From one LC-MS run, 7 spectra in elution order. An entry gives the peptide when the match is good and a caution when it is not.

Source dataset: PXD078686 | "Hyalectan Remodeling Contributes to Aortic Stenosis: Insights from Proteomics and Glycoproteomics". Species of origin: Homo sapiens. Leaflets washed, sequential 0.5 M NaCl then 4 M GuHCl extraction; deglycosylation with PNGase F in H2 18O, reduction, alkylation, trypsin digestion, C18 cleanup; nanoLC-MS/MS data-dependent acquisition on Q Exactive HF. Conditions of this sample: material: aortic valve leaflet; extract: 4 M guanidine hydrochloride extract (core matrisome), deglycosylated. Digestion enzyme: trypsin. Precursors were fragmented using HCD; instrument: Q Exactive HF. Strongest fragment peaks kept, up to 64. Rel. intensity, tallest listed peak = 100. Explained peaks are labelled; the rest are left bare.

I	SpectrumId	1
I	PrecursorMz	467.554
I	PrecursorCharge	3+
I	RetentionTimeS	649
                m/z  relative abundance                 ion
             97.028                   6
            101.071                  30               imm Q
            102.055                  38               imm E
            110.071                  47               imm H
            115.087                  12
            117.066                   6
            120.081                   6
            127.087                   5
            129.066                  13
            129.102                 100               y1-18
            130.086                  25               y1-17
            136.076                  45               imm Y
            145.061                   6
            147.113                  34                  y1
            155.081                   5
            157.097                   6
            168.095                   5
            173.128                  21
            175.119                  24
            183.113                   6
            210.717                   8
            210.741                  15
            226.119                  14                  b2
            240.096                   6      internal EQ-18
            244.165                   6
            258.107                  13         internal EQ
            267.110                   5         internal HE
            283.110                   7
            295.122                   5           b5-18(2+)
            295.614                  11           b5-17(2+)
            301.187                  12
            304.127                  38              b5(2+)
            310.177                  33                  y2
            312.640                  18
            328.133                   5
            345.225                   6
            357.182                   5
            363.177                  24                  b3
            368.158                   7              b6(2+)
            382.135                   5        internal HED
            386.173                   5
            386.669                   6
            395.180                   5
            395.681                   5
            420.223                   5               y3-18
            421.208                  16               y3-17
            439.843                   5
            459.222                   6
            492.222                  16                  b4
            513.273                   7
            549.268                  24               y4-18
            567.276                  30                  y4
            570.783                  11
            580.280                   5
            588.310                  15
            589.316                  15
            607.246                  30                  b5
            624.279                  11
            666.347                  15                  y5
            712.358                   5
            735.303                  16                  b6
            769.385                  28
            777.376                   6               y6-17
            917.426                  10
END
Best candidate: [Delta:H(2)C(2)]-AQHEDQVEQYK
How sure: highly likely

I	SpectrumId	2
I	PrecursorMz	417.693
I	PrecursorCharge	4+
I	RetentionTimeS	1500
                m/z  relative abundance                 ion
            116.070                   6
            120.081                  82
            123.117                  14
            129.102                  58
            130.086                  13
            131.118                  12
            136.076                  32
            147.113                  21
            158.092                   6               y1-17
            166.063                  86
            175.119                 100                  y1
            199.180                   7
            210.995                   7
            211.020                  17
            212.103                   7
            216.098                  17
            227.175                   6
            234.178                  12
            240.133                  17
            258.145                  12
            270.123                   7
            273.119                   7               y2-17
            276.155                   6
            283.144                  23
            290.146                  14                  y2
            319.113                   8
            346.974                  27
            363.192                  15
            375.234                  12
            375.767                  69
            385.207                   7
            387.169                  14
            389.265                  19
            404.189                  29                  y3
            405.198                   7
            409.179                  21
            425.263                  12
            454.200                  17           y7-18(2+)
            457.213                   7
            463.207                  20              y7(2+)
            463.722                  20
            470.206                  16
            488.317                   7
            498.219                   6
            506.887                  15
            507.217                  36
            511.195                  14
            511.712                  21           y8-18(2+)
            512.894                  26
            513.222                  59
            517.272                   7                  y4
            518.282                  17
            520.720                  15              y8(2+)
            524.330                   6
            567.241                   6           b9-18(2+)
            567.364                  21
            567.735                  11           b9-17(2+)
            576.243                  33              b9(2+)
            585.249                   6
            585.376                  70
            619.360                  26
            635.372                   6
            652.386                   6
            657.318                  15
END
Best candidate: LQEKEDLQELNDR with a calcium ion in place of two protons (+37.947 Da); the site is not settled
How sure: highly likely

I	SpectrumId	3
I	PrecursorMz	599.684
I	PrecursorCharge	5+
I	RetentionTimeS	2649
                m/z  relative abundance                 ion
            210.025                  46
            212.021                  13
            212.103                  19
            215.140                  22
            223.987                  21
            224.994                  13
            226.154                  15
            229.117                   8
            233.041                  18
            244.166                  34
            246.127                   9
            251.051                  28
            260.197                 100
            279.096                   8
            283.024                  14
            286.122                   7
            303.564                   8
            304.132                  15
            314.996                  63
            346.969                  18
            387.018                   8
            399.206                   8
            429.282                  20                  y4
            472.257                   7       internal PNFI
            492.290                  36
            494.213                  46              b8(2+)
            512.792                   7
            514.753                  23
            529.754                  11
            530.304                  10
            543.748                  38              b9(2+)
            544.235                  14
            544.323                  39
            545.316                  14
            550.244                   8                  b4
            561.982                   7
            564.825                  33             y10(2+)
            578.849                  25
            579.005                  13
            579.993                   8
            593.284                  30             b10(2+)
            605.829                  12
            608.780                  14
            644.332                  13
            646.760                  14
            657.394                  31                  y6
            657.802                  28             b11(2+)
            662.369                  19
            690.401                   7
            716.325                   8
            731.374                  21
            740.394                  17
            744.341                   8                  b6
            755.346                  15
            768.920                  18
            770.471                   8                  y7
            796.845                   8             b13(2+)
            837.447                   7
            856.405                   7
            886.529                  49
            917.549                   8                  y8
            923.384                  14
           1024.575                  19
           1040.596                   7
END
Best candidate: KEEYGHNEVVEYDC[Carbamidomethyl]NPNFIIN[Deamidated]GPKK
How sure: highly likely

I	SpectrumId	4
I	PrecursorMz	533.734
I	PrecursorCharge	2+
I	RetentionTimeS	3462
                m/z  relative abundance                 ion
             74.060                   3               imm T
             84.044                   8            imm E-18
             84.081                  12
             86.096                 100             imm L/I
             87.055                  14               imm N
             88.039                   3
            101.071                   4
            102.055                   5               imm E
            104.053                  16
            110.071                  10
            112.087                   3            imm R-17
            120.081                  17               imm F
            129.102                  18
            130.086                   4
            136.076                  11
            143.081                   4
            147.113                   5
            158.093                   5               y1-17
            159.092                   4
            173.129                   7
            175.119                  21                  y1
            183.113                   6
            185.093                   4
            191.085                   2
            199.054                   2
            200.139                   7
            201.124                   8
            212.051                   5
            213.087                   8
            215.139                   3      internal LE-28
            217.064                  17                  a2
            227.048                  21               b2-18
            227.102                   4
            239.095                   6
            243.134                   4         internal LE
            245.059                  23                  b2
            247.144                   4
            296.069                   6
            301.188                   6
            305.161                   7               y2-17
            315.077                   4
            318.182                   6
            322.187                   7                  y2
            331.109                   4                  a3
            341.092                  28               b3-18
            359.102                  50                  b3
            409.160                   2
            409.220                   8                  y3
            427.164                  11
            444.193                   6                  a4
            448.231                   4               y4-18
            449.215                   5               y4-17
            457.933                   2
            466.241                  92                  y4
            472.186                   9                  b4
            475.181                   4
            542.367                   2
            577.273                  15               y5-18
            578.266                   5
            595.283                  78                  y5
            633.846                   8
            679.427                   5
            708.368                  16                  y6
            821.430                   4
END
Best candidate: C[Pyro-carbamidomethyl]TNLEGSFR
How sure: more likely than not

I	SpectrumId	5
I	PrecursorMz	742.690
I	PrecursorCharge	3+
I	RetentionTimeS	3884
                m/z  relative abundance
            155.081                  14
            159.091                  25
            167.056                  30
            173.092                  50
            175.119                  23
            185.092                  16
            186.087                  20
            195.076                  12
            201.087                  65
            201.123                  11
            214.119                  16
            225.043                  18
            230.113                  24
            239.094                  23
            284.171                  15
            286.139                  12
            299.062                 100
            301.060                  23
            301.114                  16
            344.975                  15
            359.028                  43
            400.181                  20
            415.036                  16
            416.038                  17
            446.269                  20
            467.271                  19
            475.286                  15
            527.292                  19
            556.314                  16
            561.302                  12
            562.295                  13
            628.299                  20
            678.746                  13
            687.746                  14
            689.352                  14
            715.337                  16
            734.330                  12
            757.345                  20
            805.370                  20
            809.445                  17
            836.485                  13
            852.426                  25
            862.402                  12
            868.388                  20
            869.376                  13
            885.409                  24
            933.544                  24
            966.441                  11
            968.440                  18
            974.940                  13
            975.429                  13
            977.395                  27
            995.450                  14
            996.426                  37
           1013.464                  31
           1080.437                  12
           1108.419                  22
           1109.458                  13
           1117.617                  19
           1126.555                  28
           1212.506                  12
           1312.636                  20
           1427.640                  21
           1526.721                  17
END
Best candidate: no reliable match

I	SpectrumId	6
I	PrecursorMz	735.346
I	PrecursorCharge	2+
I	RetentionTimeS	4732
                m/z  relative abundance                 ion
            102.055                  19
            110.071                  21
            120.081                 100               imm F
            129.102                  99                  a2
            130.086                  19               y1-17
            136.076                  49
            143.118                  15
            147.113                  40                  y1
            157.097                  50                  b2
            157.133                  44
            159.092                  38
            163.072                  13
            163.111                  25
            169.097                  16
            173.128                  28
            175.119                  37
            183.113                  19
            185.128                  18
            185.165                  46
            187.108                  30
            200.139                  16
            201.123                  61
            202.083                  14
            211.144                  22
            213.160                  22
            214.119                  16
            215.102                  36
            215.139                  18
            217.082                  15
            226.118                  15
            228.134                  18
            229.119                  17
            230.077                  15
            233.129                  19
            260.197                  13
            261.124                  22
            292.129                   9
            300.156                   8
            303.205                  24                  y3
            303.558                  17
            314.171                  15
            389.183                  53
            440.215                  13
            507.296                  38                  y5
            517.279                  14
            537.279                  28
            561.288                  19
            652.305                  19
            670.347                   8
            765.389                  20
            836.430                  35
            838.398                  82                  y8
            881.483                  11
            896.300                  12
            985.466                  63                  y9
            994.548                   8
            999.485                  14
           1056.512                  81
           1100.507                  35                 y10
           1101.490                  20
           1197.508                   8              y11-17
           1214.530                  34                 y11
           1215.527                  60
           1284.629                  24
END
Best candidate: VGVNDFCPMGFGVK
How sure: almost certain

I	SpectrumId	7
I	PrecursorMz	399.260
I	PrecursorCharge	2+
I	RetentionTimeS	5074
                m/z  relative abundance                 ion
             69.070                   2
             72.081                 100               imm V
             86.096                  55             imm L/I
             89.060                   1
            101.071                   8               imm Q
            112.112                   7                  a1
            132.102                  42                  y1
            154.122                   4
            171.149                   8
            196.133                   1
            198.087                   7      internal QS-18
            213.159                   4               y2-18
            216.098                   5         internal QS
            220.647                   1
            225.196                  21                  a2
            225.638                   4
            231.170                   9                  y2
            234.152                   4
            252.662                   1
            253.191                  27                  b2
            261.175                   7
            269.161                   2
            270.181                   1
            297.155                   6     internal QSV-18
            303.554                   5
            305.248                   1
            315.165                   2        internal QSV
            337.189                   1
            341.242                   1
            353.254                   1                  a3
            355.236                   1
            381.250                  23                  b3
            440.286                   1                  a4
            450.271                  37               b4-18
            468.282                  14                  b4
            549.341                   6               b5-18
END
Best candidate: [Delta:H(2)C(2)]-LLQSVVI
How sure: highly likely